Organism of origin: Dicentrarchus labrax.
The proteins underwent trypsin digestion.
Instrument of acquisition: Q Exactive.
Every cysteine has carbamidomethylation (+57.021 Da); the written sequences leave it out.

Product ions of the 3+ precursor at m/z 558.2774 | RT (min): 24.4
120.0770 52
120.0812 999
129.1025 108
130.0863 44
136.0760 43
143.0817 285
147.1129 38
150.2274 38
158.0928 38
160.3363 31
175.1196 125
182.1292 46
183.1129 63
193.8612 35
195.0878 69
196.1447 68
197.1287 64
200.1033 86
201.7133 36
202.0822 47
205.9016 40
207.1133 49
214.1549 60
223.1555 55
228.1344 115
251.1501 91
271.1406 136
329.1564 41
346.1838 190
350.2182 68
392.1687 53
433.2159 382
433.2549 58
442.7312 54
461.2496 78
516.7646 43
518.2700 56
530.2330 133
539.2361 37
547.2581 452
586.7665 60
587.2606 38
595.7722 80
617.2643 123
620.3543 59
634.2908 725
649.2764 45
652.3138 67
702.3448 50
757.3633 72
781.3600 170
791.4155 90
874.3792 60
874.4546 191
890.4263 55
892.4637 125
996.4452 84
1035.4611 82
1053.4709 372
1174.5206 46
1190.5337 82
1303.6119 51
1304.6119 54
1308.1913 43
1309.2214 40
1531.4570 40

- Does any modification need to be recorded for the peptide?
  No modifications to list.

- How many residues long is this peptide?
  Length: 17 residues.

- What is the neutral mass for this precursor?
  Neutral mass: 1671.810 Da; formula: (m/z − 1.00728) × 3.

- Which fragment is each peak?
  175.12: y1 +R, 346.18: y3 +GN, 433.22: y4 +S, 547.26: y5 +N, 634.29: y6 +S, 781.36: y7 +F, 996.45: y10 +GGT, 1053.47: y11 +G, 1190.53: y12 +H, 595.77: y12++, 1303.61: y13 +L, 652.31: y13++, 143.08: b2 +AA, 271.14: b3 +Q, 620.35: b6 +VLH, 791.42: b9 +GGG, 892.46: b10 +T, 158.09: y1-NH3, 329.16: y3-NH3, 530.23: y5-NH3, 617.26: y6-NH3, 1035.46: y11-H2O, 586.77: y12-H2O++, 587.26: y12-NH3++, 757.36: y15-NH3++, 874.45: b10-H2O, 195.09: internal-HG, 200.10: internal-AQ, 202.08: internal-SN, 223.16: internal-LH-CO, 228.13: internal-QV, 251.15: internal-LH, 350.22: internal-VLH, 120.08: F immonium, 1304.61: y13 isotope

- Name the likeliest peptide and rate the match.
  AAQVLHGGGTFSNSGNR, confident

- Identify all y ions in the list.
  y1, y3, y4, y5, y6, y7, y10, y11, y12 and y13.

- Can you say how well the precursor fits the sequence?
  The theoretical value, m/z 558.2765, yields a relative error of +1.6 ppm.

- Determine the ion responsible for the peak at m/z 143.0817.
  m/z 143.0817 is due to b2, that is, the first 2 residues (AA), charge 1+.

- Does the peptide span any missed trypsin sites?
  The peptide contains none.